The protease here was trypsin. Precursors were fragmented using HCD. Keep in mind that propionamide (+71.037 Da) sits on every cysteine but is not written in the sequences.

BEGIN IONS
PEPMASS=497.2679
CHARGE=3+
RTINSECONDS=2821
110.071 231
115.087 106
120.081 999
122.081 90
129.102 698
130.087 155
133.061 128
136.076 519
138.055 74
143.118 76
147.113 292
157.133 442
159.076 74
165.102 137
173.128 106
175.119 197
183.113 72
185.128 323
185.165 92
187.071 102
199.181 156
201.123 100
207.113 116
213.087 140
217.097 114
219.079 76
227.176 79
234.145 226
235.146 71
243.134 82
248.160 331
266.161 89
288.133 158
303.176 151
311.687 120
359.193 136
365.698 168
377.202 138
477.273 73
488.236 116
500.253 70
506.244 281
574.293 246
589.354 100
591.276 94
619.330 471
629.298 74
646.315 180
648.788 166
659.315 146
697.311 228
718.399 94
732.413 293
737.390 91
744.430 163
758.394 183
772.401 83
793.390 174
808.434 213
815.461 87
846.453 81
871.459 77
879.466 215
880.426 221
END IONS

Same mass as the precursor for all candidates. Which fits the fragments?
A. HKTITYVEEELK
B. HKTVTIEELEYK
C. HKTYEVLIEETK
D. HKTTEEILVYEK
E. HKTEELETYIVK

Candidate C, HKTYEVLIEETK. Matching b and y ions: 2 for A, 2 for B, 10 for C, 2 for D and 2 for E.

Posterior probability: 0.99
Peak assignments:
129.10 y1-H2O
136.08 immonium Y
619.33 y5
248.16 y2
732.41 y6
147.11 y1
506.24 y4
110.07 immonium H
758.39 b6
130.09 y1-NH3
659.32 b5
377.20 y3
359.19 y3-H2O
488.24 y4-H2O
266.16 b2
871.46 b7